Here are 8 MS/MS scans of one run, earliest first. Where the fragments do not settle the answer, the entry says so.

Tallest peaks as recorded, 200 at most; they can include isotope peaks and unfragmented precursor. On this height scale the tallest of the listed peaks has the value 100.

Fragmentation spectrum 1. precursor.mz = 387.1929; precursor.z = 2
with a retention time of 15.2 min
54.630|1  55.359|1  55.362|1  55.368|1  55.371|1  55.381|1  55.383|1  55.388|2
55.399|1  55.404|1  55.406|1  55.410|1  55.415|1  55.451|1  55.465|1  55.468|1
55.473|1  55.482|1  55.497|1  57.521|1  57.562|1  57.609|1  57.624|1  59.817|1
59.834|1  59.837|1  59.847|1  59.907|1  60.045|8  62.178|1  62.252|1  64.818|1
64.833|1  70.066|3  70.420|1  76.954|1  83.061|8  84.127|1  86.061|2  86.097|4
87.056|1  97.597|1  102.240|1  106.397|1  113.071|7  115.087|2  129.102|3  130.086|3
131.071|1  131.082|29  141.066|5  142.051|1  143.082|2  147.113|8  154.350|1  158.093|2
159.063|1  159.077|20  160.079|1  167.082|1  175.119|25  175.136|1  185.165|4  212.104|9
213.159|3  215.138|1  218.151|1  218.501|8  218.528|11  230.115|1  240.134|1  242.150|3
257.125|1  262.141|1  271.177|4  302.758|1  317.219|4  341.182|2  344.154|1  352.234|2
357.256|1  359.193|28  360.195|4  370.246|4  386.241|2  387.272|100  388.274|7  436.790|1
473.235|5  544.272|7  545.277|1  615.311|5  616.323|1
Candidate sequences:
1. ASAANPDK: 0.99
Explained intensity: 37%
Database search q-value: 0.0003
Species: Drosophila melanogaster
Observed mass: 772.371 Da
Fragment matches: immonium S = 60.05; immonium P = 70.07; immonium N = 87.06; internal AA-CO = 115.09; y1-H2O+ = 129.10; y1-NH3+ = 130.09; a2+ = 131.08; b2-H2O+ = 141.07; internal AA = 143.08; y1+ = 147.11; b2+ = 159.08; b2+ iso1 = 160.08; b3-H2O+ = 212.10; b3+ = 230.12; internal AAN = 257.13; y2+ = 262.14; y3-H2O+ = 341.18; internal SAAN = 344.15; y3+ = 359.19; y3+ iso1 = 360.20; y4+ = 473.24; y5+ = 544.27; y5+ iso1 = 545.28; y6+ = 615.31

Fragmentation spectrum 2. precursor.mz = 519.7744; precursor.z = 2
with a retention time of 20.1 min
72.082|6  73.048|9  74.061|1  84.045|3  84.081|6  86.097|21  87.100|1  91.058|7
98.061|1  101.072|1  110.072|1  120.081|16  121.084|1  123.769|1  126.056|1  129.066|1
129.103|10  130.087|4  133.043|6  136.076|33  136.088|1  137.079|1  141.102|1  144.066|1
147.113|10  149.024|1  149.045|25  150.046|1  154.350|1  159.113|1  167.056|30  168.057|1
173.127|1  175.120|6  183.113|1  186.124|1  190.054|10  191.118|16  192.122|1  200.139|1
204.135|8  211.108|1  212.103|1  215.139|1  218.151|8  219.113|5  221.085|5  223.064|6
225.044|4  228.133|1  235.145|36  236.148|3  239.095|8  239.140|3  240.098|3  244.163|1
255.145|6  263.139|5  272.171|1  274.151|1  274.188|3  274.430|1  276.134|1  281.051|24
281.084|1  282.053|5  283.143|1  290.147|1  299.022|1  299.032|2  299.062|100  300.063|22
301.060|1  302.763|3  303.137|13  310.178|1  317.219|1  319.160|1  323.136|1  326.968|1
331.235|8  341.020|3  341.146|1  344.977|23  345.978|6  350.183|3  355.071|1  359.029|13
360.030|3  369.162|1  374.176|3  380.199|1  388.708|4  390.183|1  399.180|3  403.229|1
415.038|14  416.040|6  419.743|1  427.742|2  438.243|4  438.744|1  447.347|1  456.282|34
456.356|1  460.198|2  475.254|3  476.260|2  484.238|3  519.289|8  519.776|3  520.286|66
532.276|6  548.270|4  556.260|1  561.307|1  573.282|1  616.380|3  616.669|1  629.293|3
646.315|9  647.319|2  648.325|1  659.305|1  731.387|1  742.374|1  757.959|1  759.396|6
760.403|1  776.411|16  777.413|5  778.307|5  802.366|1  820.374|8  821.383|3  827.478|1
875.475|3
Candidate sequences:
1. YVC[+57.0215]NK[+57.0215]LGK: 0.65
2. another sequence or form: 0.35
Observed mass: 1037.534 Da
Fragment matches: immonium V = 72.08; immonium K-NH3 = 84.08; immonium L/I = 86.10; immonium L/I iso1 = 87.10; y1-H2O+ = 129.10; y1-NH3+ = 130.09; immonium C(cam) = 133.04; immonium Y = 136.08; immonium Y iso1 = 137.08; y1+ = 147.11; y2-H2O+ = 186.12; y2+ = 204.14; a2+ = 235.15; a2+ iso1 = 236.15; b2+ = 263.14; y3+ = 317.22; y6-NH3++ = 380.20; y6++ = 388.71; y7++ = 438.24; y7++ iso1 = 438.74; internal C[+57.0215]NK[+57.0215] = 460.20; precursor++ = 519.78; internal C[+57.0215]NK[+57.0215]L = 573.28; y5+ = 616.38; y6+ = 776.41; y6+ iso1 = 777.41; y7+ = 875.48

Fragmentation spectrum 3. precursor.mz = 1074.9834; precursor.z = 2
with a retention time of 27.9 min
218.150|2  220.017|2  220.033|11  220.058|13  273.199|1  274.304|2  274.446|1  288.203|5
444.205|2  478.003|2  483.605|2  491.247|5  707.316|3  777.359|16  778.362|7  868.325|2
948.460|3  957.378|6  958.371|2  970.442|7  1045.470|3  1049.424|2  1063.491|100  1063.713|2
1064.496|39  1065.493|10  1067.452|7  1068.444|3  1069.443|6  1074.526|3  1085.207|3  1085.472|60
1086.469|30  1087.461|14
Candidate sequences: not identified
Observed mass: 2147.952 Da

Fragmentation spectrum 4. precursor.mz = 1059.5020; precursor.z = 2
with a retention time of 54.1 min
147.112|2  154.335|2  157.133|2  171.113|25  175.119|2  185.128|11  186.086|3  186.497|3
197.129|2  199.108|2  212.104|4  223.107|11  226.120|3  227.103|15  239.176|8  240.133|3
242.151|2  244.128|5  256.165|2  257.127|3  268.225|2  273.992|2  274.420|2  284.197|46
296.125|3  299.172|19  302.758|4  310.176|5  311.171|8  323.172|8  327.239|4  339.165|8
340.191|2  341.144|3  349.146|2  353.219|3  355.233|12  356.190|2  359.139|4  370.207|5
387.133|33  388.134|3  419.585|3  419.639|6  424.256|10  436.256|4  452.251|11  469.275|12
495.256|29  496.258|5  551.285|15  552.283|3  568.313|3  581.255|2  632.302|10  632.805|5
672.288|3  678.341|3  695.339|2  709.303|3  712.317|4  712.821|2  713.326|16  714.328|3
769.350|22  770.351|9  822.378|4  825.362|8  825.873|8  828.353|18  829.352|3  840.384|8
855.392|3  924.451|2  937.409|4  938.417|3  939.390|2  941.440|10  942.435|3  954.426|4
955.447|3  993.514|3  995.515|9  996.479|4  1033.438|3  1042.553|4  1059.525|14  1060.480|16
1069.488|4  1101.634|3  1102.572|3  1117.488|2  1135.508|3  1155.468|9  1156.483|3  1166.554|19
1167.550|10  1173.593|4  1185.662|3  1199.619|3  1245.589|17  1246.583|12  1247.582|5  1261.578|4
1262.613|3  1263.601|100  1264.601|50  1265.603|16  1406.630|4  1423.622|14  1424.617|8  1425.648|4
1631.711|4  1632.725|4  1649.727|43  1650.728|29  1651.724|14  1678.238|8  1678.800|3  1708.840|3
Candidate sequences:
1. AVLANPEC[+57.0215]PPQIDW[+31.9898]ANYK: 0.90
Explained intensity: 74%
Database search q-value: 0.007
Species: Drosophila melanogaster
Observed mass: 2116.989 Da
Fragment matches: y1+ = 147.11; internal LA-CO = 157.13; b2+ = 171.11; internal LA = 185.13; internal AN = 186.09; internal PE-CO = 199.11; internal NP = 212.10; internal PQ = 226.12; internal PE = 227.10; internal QI = 242.15; b3+ = 284.20; internal LAN = 299.17; y2+ = 310.18; internal PPQ = 323.17; a4+ = 327.24; internal NPE = 341.14; b4+ = 355.23; internal PEC[+57.0215] = 387.13; internal PEC[+57.0215] iso1 = 388.13; internal PPQI = 436.26; b5-NH3+ = 452.25; b5+ = 469.28; y4+ = 495.26; y4+ iso1 = 496.26; internal PPQID = 551.29; internal PPQID iso1 = 552.28; y10++ = 632.30; y10++ iso1 = 632.81; b7-NH3+ = 678.34; y11++ = 712.32; y11++ iso1 = 712.82; y5+ = 713.33; y5+ iso1 = 714.33; internal PPQIDW[+31.9898] = 769.35; internal PPQIDW[+31.9898] iso1 = 770.35; y13++ = 825.36; y6+ = 828.35; y6+ iso1 = 829.35; b8+ = 855.39; y7+ = 941.44; y7+ iso1 = 942.44; y8+ = 1069.49; y9+ = 1166.55; y9+ iso1 = 1167.55; y10-H2O+ = 1245.59; y10-H2O+ iso1 = 1246.58; y10-H2O+ iso2 = 1247.58; y10+ = 1263.60; y10+ iso1 = 1264.60; y10+ iso2 = 1265.60; y11+ = 1423.62; y11+ iso1 = 1424.62; y13-H2O+ = 1631.71; y13-H2O+ iso1 = 1632.73; y13+ = 1649.73; y13+ iso1 = 1650.73; y13+ iso2 = 1651.72

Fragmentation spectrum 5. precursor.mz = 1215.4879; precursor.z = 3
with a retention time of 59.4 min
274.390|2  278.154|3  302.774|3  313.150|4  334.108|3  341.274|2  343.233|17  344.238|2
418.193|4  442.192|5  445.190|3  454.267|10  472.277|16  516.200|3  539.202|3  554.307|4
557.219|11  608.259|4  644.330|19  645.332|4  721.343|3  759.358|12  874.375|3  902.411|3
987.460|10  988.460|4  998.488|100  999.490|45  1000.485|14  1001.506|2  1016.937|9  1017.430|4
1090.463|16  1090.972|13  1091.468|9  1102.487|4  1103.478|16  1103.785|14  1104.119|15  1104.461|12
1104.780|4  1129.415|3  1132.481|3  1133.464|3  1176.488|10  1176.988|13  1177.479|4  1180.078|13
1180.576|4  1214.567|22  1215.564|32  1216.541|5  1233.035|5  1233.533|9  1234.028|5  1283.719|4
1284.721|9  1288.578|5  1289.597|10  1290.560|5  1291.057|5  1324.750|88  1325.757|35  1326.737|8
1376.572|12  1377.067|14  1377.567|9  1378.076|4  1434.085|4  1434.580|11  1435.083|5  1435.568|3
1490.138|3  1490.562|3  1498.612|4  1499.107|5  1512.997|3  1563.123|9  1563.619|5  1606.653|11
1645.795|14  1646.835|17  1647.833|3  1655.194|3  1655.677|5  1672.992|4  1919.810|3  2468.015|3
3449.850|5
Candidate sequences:
1. DMSPSGAEDGDDLGDFGGDDREDSVDLDDGDEPVK at M+3: 0.99
Explained intensity: 34%
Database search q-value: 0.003
Species: Drosophila melanogaster
Observed mass: 3643.442 Da (M+3 peak)
Fragment matches: internal PSGA = 313.15; b3+ = 334.11; y3+ = 343.23; y3+ iso1 = 344.24; internal PSGAE = 442.19; y4-H2O+ = 454.27; y4+ = 472.28; internal PSGAED = 557.22; y6+ = 644.33; y6+ iso1 = 645.33; y7+ = 759.36; y8+ = 874.38; y16++ = 902.41; y9+ = 987.46; y9+ iso1 = 988.46; y19++ = 1016.94; y20++ = 1090.46; y20++ iso1 = 1090.97; y20++ iso2 = 1091.47; y10+ = 1102.49; y22++ = 1176.49; y22++ iso1 = 1176.99; y22++ iso2 = 1177.48; y23++ = 1233.04; y23++ iso1 = 1233.53; y23++ iso2 = 1234.03; y12+ = 1288.58; y24++ = 1290.56; y24++ iso1 = 1291.06; y26++ = 1376.57; y26++ iso1 = 1377.07; y26++ iso2 = 1377.57; y26++ iso3 = 1378.08; y27++ = 1434.09; y27++ iso1 = 1434.58; y27++ iso2 = 1435.08; b29-H2O++ = 1490.56; y28++ = 1498.61; y28++ iso1 = 1499.11

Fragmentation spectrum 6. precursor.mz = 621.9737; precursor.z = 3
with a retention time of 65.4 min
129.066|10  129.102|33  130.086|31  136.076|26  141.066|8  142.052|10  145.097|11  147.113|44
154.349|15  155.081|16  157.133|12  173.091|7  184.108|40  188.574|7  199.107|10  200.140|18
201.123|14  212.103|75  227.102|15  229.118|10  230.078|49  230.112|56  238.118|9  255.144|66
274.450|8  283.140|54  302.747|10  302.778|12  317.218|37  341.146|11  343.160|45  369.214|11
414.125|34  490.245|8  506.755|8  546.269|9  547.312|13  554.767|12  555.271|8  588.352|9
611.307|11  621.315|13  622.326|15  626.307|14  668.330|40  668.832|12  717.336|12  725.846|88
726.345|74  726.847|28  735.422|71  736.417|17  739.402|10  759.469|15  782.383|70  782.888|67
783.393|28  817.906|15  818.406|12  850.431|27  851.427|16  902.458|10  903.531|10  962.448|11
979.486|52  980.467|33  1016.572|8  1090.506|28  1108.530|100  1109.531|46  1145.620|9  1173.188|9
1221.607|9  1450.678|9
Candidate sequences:
1. AGTAIDNIEEDFRN[+0.9840]GLK: 0.90
Explained intensity: 73%
Species: Drosophila melanogaster
Observed mass: 1862.899 Da
Fragment matches: b2+ = 129.07; y1-H2O+ = 129.10; y1-NH3+ = 130.09; internal TA-CO = 145.10; y1+ = 147.11; internal TA-H2O = 155.08; internal TA = 173.09; internal ID-CO = 201.12; b3-H2O+ = 212.10; internal ID = 229.12; internal DN = 230.08; b3+ = 230.11; b4-H2O+ = 283.14; y3+ = 317.22; internal IDN = 343.16; y8++ = 490.25; y9++ = 554.77; y9++ iso1 = 555.27; y5+ = 588.35; y10++ = 611.31; y11++ = 668.33; y11++ iso1 = 668.83; y12-NH3++ = 717.34; y12++ = 725.85; y12++ iso1 = 726.35; y12++ iso2 = 726.85; y6+ = 735.42; y13++ = 782.38; y13++ iso1 = 782.89; y13++ iso2 = 783.39; y14++ = 817.91; y14++ iso1 = 818.41; y7+ = 850.43; y7+ iso1 = 851.43; y8-NH3+ = 962.45; y8+ = 979.49; y9-H2O+ = 1090.51; y9+ = 1108.53; y9+ iso1 = 1109.53; y10+ = 1221.61; y12+ = 1450.68

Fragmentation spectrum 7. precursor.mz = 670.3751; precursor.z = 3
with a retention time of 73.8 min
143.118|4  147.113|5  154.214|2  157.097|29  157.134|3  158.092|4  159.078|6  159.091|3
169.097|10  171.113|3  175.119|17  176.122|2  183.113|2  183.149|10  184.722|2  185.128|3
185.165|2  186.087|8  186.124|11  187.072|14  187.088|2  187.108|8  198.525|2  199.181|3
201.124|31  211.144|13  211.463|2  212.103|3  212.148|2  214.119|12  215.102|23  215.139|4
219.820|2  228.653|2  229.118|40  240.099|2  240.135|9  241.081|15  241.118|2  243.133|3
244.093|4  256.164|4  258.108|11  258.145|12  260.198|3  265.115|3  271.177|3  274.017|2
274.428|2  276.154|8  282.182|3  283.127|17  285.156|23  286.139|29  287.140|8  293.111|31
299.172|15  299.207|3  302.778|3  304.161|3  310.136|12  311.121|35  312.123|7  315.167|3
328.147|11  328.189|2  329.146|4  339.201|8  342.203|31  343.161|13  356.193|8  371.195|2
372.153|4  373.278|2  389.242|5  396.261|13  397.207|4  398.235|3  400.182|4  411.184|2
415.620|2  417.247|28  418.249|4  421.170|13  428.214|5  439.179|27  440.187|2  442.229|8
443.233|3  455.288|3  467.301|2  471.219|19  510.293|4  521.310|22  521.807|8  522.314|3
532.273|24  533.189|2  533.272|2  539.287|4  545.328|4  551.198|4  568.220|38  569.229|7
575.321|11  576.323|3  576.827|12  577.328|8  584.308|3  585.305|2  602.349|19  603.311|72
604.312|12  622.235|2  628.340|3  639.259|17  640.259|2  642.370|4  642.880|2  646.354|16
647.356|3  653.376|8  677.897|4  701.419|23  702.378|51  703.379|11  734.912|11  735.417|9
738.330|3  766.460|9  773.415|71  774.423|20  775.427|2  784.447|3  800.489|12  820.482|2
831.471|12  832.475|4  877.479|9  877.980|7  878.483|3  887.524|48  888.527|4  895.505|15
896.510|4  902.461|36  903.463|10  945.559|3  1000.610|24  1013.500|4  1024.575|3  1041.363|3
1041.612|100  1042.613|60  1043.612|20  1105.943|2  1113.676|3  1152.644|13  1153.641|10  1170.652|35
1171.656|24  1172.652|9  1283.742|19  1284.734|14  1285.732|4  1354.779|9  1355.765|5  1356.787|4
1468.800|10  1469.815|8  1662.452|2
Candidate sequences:
1. GVVDAVNALEPIK[+57.0215]AWIEK: 0.75
2. another sequence or form: 0.25
Observed mass: 2008.103 Da
Fragment matches: y1+ = 147.11; b2+ = 157.10; immonium W = 159.09; b3+ = 256.16; y2-H2O+ = 258.15; y2+ = 276.15; internal AVN = 285.16; internal VDA = 286.14; internal VDA iso1 = 287.14; internal NAL = 299.17; y5-NH3++ = 315.17; internal AVNA = 356.19; b4+ = 371.20; y3+ = 389.24; internal PIK[+57.0215] = 396.26; internal DAVN = 400.18; internal NALE = 428.21; b5+ = 442.23; b5+ iso1 = 443.23; internal PIK[+57.0215]A = 467.30; y8++ = 521.31; y8++ iso1 = 521.81; y8++ iso2 = 522.31; y4+ = 575.32; y4+ iso1 = 576.32; y9-H2O++ = 576.83; y9-H2O++ iso1 = 577.33; y5-H2O+ = 628.34; y10++ = 642.37; y5+ = 646.35; y5+ iso1 = 647.36; internal PIK[+57.0215]AW = 653.38; y11++ = 677.90; y12++ = 734.91; y12++ iso1 = 735.42; internal PIK[+57.0215]AWI = 766.46; y13++ = 784.45; y6+ = 831.47; y6+ iso1 = 832.48; y15++ = 877.48; y15++ iso1 = 877.98; y15++ iso2 = 878.48; y8-NH3+ = 1024.58; y8+ = 1041.61; y8+ iso1 = 1042.61; y8+ iso2 = 1043.61; y9-H2O+ = 1152.64; y9-H2O+ iso1 = 1153.64; y9+ = 1170.65; y9+ iso1 = 1171.66; y9+ iso2 = 1172.65; y10+ = 1283.74; y10+ iso1 = 1284.73; y10+ iso2 = 1285.73; y11+ = 1354.78; y12+ = 1468.80; y12+ iso1 = 1469.82

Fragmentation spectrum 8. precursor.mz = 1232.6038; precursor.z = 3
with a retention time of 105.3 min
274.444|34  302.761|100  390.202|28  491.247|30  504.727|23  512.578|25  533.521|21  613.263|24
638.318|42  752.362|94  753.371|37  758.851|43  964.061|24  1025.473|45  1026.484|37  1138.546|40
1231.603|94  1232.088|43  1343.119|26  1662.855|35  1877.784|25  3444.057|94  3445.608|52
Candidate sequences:
1. QHFIGVLDIAGFEIFEYNGFEQLC[+57.0215]INFTNEK at M+3: 0.50
2. QHFIGVLDIAGFEIFEYN[+0.9840]GFEQLC[+57.0215]INFTNEK at M+2: 0.10
3. another sequence or form: 0.40
Either deamidation, or the instrument picked a heavier isotope.
Observed mass: 3694.790 Da (M+3 peak)
Fragment matches, taking the likeliest candidate: y3+ = 390.20; y4+ = 491.25; y8-NH3++ = 504.73; y5+ = 638.32; y6+ = 752.36; y6+ iso1 = 753.37; y8+ = 1025.47; y8+ iso1 = 1026.48; y9+ = 1138.55; precursor+++ = 1231.60

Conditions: Source species: Drosophila melanogaster. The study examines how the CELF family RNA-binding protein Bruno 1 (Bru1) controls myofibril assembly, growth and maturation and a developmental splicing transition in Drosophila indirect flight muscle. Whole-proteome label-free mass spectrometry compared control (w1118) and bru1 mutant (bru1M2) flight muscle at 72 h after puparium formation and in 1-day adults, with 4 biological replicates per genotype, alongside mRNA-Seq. Sample details: material: flight muscle. Proteins were proteolysed with trypsin. Data were collected with HCD fragmentation on Q Exactive HF.